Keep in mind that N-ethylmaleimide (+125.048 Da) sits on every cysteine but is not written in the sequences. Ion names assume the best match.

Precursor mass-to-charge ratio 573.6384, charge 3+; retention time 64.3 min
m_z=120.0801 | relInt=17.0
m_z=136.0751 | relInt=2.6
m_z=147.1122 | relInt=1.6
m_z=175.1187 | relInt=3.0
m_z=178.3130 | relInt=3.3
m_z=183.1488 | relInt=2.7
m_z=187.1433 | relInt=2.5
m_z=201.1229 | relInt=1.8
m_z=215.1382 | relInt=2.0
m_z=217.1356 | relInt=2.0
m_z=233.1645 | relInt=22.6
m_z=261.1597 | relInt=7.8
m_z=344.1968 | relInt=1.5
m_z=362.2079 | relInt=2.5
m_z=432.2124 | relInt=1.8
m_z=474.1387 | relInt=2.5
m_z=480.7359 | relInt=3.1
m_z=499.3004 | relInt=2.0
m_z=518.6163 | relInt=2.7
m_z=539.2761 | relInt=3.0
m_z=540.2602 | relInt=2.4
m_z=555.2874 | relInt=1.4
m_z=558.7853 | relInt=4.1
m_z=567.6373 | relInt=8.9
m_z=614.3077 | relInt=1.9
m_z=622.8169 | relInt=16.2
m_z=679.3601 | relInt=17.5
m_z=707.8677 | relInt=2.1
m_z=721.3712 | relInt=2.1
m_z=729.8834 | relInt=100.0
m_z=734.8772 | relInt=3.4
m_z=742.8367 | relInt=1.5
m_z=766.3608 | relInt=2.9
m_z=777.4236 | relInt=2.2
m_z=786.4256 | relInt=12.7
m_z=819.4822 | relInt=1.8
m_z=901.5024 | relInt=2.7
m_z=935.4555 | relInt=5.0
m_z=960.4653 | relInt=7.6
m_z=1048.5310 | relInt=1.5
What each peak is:
y1 +R 175.1187
y4 +MSF 540.2602
y6 +PE 766.3608
y7²⁺ +P 432.2124
y8 +P 960.4653
y8²⁺ 480.7359
y9²⁺ +R 558.7853
y10²⁺ +Q 622.8169
y11²⁺ +L 679.3601
y12²⁺ +T 729.8834
y13²⁺ +L 786.4256
b2 +FL 261.1597
b3 +T 362.2079
y10-NH3²⁺ 614.3077
y12-NH3²⁺ 721.3712
y13-H2O²⁺ 777.4236
b3-H2O 344.1968
a2 233.1645
parent-H2O³⁺ 567.6373
LT-CO internal 187.1433
LT internal 215.1382
TLQR internal 499.3004
immonium F 120.0801
Call: FLTLQRPPPEMSFR (near certain, 99%)
Molecular formula: C79H123N21O20S
Monoisotopic mass: 1717.8974 Da
Share of listed intensity explained: 85%
Bond coverage: 10 of 13
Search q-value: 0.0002
Order taken from the database: P9-E10, M11-F13

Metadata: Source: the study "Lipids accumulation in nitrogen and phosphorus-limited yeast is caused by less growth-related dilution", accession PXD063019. The study covers Yarrowia lipolytica and Rhodotorula toruloides. Sample details: strain: IFO0880; material: cells; method: label-free data-dependent acquisition, Orbitrap Fusion Lumos. The protease here was trypsin. The fragmentation method was HCD.